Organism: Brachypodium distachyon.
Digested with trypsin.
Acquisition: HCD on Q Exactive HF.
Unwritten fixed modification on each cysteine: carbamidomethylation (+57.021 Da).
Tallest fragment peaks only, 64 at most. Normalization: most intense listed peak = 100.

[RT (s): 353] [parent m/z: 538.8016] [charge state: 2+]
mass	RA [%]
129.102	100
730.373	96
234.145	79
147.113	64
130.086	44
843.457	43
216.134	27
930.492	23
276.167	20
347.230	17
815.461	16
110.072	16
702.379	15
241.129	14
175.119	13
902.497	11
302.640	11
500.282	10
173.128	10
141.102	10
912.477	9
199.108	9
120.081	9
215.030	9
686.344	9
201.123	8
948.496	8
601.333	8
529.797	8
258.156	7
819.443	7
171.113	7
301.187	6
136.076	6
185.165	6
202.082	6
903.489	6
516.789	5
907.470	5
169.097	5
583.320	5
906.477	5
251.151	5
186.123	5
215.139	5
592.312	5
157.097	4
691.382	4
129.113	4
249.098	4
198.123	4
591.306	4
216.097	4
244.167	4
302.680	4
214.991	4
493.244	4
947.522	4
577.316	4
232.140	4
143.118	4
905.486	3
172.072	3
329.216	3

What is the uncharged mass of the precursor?
1075.589 Da, found by subtracting 1.00728 from the m/z and multiplying the difference by 2.

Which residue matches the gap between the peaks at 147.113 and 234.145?
For a gap of 87.032, the match is serine (S), with residue mass 87.032.

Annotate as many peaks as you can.
m/z 147.113: y1
m/z 234.145: y2
m/z 347.230: y3
m/z 577.316: y5
m/z 819.443: y7
m/z 258.156: b2
m/z 500.282: b4
m/z 601.333: b5
m/z 730.373: b6
m/z 843.457: b7
m/z 930.492: b8
m/z 129.102: y1-H2O
m/z 130.086: y1-NH3
m/z 216.134: y2-H2O
m/z 329.216: y3-H2O
m/z 241.129: b2-NH3
m/z 583.320: b5-H2O
m/z 912.477: b8-H2O
m/z 702.379: a6
m/z 815.461: a7
m/z 902.497: a8
m/z 529.797: precursor-H2O++
m/z 173.128: internal LS-CO
m/z 201.123: internal LS
m/z 129.113: immonium R

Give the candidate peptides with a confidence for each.
TRIETELSK [0.99]

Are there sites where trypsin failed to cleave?
1, namely after R2.

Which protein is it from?
14-3-3 domain-containing protein (LOC100839161, A0A0Q3GRY0), residues 93 to 101; number of other genes with the same peptide: 1.